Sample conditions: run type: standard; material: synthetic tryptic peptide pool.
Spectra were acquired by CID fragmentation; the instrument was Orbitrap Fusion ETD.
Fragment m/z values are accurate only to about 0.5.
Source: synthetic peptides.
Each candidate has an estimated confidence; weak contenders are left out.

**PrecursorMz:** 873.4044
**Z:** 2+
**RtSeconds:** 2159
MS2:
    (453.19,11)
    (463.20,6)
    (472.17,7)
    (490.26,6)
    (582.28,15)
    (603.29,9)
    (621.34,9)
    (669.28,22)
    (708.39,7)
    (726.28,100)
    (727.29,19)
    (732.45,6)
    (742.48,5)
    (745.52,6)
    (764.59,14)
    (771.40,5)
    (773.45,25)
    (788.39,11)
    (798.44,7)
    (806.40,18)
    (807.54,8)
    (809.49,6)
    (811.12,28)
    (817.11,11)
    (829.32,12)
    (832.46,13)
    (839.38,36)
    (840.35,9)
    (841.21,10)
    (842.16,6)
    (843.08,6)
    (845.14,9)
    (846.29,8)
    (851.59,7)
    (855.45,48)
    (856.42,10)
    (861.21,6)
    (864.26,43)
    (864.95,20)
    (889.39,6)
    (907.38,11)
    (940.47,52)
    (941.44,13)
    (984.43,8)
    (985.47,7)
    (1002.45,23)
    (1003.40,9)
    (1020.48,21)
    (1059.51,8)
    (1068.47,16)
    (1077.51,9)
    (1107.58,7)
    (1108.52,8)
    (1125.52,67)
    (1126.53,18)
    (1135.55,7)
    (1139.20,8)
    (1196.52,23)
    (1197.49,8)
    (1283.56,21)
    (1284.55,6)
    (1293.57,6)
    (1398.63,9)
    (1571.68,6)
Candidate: LSFDSAGQTLGSEYDR
Probability correct: 99%
Modifications: none
Chemical formula: C74H112N20O29
Monoisotopic mass: 1744.7904 Da
Precursor error: +2.2 ppm
Bond coverage: 14 of 15
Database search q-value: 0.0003
Order taken from the database: Y14-D15
Identified fragments: y_3 = 453.19; y_4 = 582.28; y_5 = 669.28; y_6 = 726.28; y_7 = 839.38; y_8 = 940.47; y_9 = 1068.47; y_10 = 1125.52; y_11 = 1196.52; y_12 = 1283.56; y_13 = 1398.63; y_14 2+ = 773.45; y_15 2+ = 817.11; b_4 = 463.20; b_6 = 621.34; b_8 = 806.40; b_9 = 907.38; b_10 = 1020.48; b_11 = 1077.51; b_13 = 1293.57; b_15 = 1571.68; y_6-H2O = 708.39; y_10-H2O = 1107.58; y_10-NH3 = 1108.52; b_6-H2O = 603.29; b_8-H2O = 788.39; b_9-H2O = 889.39; b_10-H2O = 1002.45; b_11-H2O = 1059.51; precursor-H2O 2+ = 864.26; y_6 isotope = 727.29; b_8 isotope = 807.54; y_7 isotope = 840.35; y_8 isotope = 941.44; b_10-H2O isotope = 1003.40; y_10 isotope = 1126.53; y_11 isotope = 1197.49; y_12 isotope = 1284.55